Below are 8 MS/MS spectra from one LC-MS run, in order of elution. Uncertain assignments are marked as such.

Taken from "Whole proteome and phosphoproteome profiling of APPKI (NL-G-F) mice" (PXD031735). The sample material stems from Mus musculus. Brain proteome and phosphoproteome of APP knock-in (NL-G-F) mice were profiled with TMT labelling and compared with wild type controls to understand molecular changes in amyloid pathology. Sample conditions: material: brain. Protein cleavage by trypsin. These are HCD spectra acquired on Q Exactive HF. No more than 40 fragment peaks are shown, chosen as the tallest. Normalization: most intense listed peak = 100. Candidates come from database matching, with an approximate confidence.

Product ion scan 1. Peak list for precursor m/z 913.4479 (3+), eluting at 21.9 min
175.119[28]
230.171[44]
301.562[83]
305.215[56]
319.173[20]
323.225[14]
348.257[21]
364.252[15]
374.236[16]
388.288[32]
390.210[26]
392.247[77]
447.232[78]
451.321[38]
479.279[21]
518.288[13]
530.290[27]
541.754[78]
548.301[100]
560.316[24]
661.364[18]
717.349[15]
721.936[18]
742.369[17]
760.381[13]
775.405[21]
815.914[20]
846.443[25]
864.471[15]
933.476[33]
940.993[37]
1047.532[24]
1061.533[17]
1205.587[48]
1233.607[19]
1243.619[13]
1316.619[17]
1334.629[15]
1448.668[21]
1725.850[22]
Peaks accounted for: 175.12 (y1), 305.22 (intact tag), 319.17 (y3), 364.25 (a1), 390.21 (y4), 392.25 (b1), 447.23 (y5), 479.28 (b2), 548.30 (b3-H3PO4), 560.32 (y6), 661.36 (y7), 760.38 (b5-H3PO4), 775.41 (y8), 846.44 (y9), 933.48 (y10), 940.99 (y16 2+), 1061.53 (y11), 1205.59 (y13), 1316.62 (y14-H2O), 1334.63 (y14), 1448.67 (y15)
Top candidate: [+304.2071]-SSS[+79.9663]PDK[+304.2071]NEGSQSANTIGAGSR (prob. 98%)
Theoretical neutral mass: 2737.3165 Da
Stretches of unproven order: S3-D5, G9-S10, G19-S20

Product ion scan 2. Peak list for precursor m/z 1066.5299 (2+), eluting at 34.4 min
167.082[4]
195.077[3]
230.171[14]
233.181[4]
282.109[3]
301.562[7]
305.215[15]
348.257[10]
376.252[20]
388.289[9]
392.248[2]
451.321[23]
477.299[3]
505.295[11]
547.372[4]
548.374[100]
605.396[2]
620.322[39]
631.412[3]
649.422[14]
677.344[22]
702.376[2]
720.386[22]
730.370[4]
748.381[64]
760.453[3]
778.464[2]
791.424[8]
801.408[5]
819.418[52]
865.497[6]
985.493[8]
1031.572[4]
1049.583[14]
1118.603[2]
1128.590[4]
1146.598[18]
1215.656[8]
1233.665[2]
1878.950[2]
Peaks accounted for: 305.22 (intact tag), 348.26 (a1), 376.25 (b1), 451.32 (y1), 477.30 (a2), 505.30 (b2), 548.37 (y2), 620.32 (b3), 631.41 (y3-H2O), 649.42 (y3), 677.34 (b4), 720.39 (a5), 730.37 (b5-H2O), 748.38 (b5), 760.45 (y4-H2O), 778.46 (y4), 791.42 (a6), 801.41 (b6-H2O), 819.42 (b6), 865.50 (y5), 985.49 (b8-H3PO4), 1031.57 (y7-H2O), 1049.58 (y7), 1118.60 (y8-H3PO4), 1215.66 (y9-H3PO4)
Top candidate: [+304.2071]-AEDGAAPS[+79.9663]PSSETPK[+304.2071] (prob. 99%)
Theoretical neutral mass: 2131.0331 Da
Stretches of unproven order: P7-S8, P9-S10

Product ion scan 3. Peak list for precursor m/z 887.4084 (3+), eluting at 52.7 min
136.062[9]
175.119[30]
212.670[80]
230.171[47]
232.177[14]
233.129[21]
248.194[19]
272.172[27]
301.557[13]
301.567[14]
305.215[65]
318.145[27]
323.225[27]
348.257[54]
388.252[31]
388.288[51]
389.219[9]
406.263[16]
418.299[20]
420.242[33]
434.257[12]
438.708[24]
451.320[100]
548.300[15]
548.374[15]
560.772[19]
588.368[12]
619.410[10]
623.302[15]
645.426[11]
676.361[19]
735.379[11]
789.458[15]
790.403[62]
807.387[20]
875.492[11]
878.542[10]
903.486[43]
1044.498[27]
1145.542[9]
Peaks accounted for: 175.12 (y1), 305.22 (intact tag), 318.15 (int PYG), 420.24 (b1), 548.30 (b2), 623.30 (y6-H3PO4), 676.36 (b3), 790.40 (b4), 807.39 (y8-H3PO4), 875.49 (a5), 903.49 (b5)
Top candidate: [+304.2071]-DQQNLPYGVTPAS[+79.9663]PSGHS[+79.9663]QGR (prob. 50%) / [+304.2071]-DQQNLPYGVT[+79.9663]PASPSGHS[+79.9663]QGR (prob. 20%) / [+304.2071]-DQQNLPY[+79.9663]GVTPASPSGHS[+79.9663]QGR (prob. 15%)

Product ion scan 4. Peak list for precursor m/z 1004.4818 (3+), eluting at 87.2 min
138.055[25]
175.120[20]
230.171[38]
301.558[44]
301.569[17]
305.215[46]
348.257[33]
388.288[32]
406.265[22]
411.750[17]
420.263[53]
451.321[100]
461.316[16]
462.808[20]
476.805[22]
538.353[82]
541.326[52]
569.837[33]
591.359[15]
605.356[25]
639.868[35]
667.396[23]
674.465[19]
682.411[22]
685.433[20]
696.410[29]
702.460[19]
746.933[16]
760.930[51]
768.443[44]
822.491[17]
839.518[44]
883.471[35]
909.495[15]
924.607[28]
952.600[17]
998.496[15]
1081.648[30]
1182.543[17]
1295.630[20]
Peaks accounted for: 305.22 (intact tag), 411.75 (b4-NH3 2+), 420.26 (b4 2+), 451.32 (y1), 461.32 (b1), 476.81 (b5 2+), 538.35 (y2), 541.33 (b6 2+), 569.84 (b7 2+), 605.36 (b8 2+), 639.87 (b9-H3PO4 2+), 667.40 (y3), 674.47 (a3), 685.43 (b3-NH3), 696.41 (b10-H3PO4 2+), 702.46 (b3), 760.93 (b11-H3PO4 2+), 768.44 (y4), 822.49 (b4-NH3), 839.52 (b4), 883.47 (y5), 924.61 (a5), 952.60 (b5), 998.50 (y6), 1081.65 (b6), 1182.54 (y8-H3PO4), 1295.63 (y9-H3PO4)
Top candidate: [+304.2071]-RQLHIEGAS[+79.9663]LELS[+79.9663]DDDTESK[+304.2071] (prob. 99%)
Theoretical neutral mass: 3010.4183 Da
Stretches of unproven order: Q2-L3, S9-D14

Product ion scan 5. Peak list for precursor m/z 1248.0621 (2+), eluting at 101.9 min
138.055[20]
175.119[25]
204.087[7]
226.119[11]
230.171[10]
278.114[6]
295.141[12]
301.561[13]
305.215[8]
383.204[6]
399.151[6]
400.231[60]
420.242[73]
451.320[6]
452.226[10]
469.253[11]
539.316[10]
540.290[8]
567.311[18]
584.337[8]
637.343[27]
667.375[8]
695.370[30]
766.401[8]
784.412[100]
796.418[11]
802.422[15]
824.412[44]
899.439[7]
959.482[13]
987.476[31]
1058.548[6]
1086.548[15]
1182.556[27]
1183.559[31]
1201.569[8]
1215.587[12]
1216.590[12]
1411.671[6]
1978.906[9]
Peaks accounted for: 175.12 (y1), 226.12 (int PQ), 305.22 (intact tag), 383.20 (y3-NH3), 399.15 (int PGED), 400.23 (y3), 420.24 (b1), 469.25 (y4-H3PO4), 539.32 (a2), 540.29 (y5-H3PO4), 567.31 (b2), 637.34 (y6-H3PO4), 667.38 (a3), 695.37 (b3), 784.41 (y7-H3PO4), 796.42 (a4), 824.41 (b4), 899.44 (y8-H3PO4), 959.48 (a5), 987.48 (b5), 1058.55 (a6), 1086.55 (b6), 1182.56 (y11-H3PO4), 1183.56 (y11-H3PO4 isotope), 1215.59 (b7), 1216.59 (b7 isotope)
Top candidate: [+304.2071]-DFQEYVEPGEDFPAS[+79.9663]PQR (prob. 99%)
Theoretical neutral mass: 2494.1014 Da
Stretches of unproven order: P8-S15, P16-Q17

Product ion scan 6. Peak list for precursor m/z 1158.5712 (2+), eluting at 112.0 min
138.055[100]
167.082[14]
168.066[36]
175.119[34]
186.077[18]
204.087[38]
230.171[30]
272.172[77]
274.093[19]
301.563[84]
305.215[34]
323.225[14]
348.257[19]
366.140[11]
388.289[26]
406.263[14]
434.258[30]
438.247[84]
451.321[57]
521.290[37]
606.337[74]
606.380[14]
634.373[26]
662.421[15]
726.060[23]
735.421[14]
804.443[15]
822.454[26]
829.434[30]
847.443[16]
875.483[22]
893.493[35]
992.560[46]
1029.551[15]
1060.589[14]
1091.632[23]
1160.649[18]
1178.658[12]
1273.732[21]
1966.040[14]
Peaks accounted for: 175.12 (y1), 272.17 (y2), 305.22 (intact tag), 406.26 (a1), 434.26 (b1), 438.25 (y4-H3PO4), 521.29 (b2), 606.34 (y6-H3PO4), 606.38 (a3), 634.37 (b3), 735.42 (b4), 804.44 (b5-H2O), 822.45 (b5), 875.48 (b6-H2O), 893.49 (b6), 992.56 (b7), 1091.63 (b8), 1160.65 (b9-H2O), 1178.66 (b9), 1273.73 (b10-H2O)
Top candidate: [+304.2071]-ESITSAVVSLPGS[+79.9663]PAPS[+79.9663]PR (prob. 80%) / [+304.2071]-ESITSAVVS[+79.9663]LPGSPAPS[+79.9663]PR (prob. 15%)

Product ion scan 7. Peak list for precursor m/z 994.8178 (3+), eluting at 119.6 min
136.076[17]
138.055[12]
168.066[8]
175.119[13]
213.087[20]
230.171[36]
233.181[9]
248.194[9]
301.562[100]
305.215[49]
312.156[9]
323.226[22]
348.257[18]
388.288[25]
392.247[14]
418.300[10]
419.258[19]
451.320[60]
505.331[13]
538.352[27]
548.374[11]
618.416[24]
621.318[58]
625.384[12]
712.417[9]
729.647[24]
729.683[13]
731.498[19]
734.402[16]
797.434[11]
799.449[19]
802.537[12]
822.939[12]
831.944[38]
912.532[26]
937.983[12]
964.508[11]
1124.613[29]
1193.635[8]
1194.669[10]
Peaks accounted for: 305.22 (intact tag), 419.26 (b1), 451.32 (y1), 538.35 (y2), 621.32 (b3), 625.38 (y3), 712.42 (y4), 734.40 (b4), 797.43 (b12-H3PO4 2+), 799.45 (y5), 912.53 (y6), 964.51 (b6-H2O), 1124.61 (y8), 1193.64 (y9-H3PO4), 1194.67 (b8)
Top candidate: [+304.2071]-NSDLFTVLSRSS[+79.9663]S[+79.9663]PDLSSSSK[+304.2071] (prob. 40%) / [+304.2071]-NSDLFTVLSRS[+79.9663]SS[+79.9663]PDLSSSSK[+304.2071] (prob. 20%) / [+304.2071]-NSDLFTVLS[+79.9663]RSSS[+79.9663]PDLSSSSK[+304.2071] (prob. 15%) / [+304.2071]-NSDLFT[+79.9663]VLSRSSS[+79.9663]PDLSSSSK[+304.2071] (prob. 15%)

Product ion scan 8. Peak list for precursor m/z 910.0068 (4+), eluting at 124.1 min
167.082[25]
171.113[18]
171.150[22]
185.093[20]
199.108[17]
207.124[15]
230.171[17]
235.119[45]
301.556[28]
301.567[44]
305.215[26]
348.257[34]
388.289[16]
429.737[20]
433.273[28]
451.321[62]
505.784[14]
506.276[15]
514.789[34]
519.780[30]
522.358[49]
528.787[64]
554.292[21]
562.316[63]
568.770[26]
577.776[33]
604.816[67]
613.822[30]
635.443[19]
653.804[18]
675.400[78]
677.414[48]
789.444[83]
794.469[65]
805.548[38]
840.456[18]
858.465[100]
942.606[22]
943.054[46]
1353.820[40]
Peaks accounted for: 167.08 (int PS-H2O), 171.11 (int GL), 185.09 (int PS), 199.11 (int PT), 207.12 (int PH-CO), 235.12 (int PH), 305.22 (intact tag), 433.27 (b1), 451.32 (y1), 522.36 (y2), 562.32 (b2), 635.44 (y3), 675.40 (b3), 677.41 (y10 2+), 789.44 (b4), 794.47 (y12 2+), 805.55 (y5), 858.47 (b5-H3PO4), 942.61 (y6), 943.05 (y15 2+), 1353.82 (y10)
Top candidate: [+304.2071]-QEINS[+79.9663]PTSTVVVIPSIPHPSLNHGLLAK[+304.2071] (prob. 90%)
Theoretical neutral mass: 3635.9937 Da
Stretches of unproven order: S5-I13, P14-I16, P17-H18, P19-N22, G24-L25